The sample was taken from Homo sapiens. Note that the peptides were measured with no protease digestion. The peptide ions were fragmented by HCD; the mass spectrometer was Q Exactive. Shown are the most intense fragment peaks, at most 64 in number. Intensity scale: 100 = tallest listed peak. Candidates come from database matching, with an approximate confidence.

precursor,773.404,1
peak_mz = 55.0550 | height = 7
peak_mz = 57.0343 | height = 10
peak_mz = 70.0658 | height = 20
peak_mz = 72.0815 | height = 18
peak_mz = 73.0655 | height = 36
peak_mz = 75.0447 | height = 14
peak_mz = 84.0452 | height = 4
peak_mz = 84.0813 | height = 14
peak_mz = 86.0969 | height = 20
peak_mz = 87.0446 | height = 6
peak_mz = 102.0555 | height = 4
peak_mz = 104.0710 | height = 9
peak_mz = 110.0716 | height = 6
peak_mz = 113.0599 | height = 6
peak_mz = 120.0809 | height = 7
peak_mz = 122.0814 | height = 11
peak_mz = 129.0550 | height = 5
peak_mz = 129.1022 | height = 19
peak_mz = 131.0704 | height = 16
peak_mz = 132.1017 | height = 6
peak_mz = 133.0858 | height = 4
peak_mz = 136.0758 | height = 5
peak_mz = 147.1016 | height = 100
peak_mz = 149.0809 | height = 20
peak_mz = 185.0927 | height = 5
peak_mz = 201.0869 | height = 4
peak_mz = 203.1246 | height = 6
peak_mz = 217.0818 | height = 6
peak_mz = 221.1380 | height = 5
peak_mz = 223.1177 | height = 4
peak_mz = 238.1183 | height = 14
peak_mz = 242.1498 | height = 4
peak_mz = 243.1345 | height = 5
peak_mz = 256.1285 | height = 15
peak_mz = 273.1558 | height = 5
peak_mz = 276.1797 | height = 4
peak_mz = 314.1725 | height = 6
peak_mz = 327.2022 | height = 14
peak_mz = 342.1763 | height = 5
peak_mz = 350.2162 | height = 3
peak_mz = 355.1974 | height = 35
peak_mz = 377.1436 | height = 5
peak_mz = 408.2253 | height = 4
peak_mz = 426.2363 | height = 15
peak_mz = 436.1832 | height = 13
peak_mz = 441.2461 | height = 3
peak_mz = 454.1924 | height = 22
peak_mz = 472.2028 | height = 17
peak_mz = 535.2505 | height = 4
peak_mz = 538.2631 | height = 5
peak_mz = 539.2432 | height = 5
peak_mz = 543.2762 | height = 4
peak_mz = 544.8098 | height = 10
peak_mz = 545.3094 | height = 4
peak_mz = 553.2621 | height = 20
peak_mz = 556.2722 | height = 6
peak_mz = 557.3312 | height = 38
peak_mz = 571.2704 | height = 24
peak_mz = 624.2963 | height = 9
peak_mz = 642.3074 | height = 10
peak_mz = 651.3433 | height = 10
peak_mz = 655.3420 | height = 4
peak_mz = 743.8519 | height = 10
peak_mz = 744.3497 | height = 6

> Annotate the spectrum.
ion	m/z
y(1) +L	132.1017
y(6)	557.3312
b(2) +SE	217.0818
b(5) +PSA	472.2028
b(6) +V	571.2704
b(7) +A	642.3074
b(5)-H2O	454.1924
b(6)-H2O	553.2621
b(7)-H2O	624.2963
a(6)	543.2762
internal PSA-H2O	238.1183
internal AVA	242.1498
internal PSA	256.1285
internal PSAV	355.1974
internal PSAVA	426.2363
imm(P)	70.0658
imm(V)	72.0815
imm(E-H2O)	84.0452
imm(L/I)	86.0969
imm(E)	102.0555

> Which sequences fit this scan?
SEPSAVAL (98%)

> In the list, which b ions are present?
b2, b5, b6 and b7.

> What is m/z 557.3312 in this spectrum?
m/z 557.3312 represents y(6), namely the last 6 residues (PSAVAL), charge 1+.

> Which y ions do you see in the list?
y1 and y6.

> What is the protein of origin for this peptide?
Protein SON (SON, P18583), residues 160 to 167.